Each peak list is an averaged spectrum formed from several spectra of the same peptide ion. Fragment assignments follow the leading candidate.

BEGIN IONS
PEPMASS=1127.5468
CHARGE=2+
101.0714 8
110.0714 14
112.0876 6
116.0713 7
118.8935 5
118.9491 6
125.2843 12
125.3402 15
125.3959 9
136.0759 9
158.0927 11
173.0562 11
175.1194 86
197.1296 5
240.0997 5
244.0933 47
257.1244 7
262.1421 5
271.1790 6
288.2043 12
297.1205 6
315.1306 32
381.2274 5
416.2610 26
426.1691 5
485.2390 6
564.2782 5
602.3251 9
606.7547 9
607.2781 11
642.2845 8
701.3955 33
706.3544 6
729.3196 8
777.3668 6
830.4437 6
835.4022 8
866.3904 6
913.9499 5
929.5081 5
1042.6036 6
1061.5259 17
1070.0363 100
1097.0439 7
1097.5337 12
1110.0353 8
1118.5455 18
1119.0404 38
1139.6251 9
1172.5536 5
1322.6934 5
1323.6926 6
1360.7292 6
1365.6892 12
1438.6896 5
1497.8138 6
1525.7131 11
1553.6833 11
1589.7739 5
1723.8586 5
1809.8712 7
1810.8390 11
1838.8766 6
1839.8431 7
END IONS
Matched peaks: 175.1194 -> y1 +R, 288.2043 -> y2 +I, 416.2610 -> y3 +Q, 602.3251 -> y5 +GE, 701.3955 -> y6 +V, 830.4437 -> y7 +E, 929.5081 -> y8 +V, 1042.6036 -> y9 +I, 1360.7292 -> y12 +GFN, 1497.8138 -> y13 +H, 606.7547 -> b12²⁺, 1553.6833 -> b15 +IVE, 777.3668 -> b15²⁺, 1838.8766 -> b18 +VGE, 158.0927 -> y1-NH3, 271.1790 -> y2-NH3, 1139.6251 -> y10-NH3, 1525.7131 -> a15, 1810.8390 -> a18, 1118.5455 -> p-H2O²⁺, 1119.0404 -> p-NH3²⁺, 297.1205 -> int GEQ-H2O, 315.1306 -> int GEQ, 101.0714 -> Imm-Q, 110.0714 -> Imm-H, 112.0876 -> Imm-R-NH3, 136.0759 -> Imm-Y
Likeliest peptide: DGAALGYSHGFNIVEVGEQIR + a sodium ion in place of a proton (+21.982 Da) (site open)
Estimated confidence: 0.99
Other possibilities: none
From protein: Ketol-acid reductoisomerase (NADP(+)) (ilvC, P05793)
Residues: 124-144

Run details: Organism(s): Escherichia coli. The technique used to fragment the peptides was HCD.